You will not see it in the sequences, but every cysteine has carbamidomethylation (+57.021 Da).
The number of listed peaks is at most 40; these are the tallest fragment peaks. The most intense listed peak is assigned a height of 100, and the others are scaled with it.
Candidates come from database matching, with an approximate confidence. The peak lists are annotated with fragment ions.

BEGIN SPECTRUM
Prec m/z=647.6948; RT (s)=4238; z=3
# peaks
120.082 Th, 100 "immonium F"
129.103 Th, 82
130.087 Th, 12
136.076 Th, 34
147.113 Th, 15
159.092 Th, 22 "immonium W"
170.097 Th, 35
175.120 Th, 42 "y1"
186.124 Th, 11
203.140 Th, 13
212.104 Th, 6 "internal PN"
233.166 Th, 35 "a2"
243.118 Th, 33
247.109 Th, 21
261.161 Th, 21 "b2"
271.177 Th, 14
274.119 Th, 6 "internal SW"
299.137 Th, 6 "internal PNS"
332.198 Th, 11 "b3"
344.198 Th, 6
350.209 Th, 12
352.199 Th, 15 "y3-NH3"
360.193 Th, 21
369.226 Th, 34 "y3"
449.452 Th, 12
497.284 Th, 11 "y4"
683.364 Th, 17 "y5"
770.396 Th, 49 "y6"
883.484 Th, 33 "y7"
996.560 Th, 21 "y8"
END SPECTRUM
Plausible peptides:
#1 FLATTPNSLLISWQPPR - 0.99
Modifications: none; Molecular formula: C91H141N23O24; Precursor error: +5.4 ppm; Explained intensity: 57%; Bonds covered: 9 of 16; Source protein: Fibronectin (FN1, Q28377); Protein positions: 2002-2018; Organism: Equus caballus; Termini: one end was not made by the enzyme

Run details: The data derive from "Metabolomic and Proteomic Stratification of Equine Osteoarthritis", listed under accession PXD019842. The sample was taken from Equus caballus. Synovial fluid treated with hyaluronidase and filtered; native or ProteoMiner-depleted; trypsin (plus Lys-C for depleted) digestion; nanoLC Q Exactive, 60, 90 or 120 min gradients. Conditions of this sample: material: synovial fluid; extract: ProteoMiner depleted. The protease here was trypsin. These spectra were measured on Q Exactive.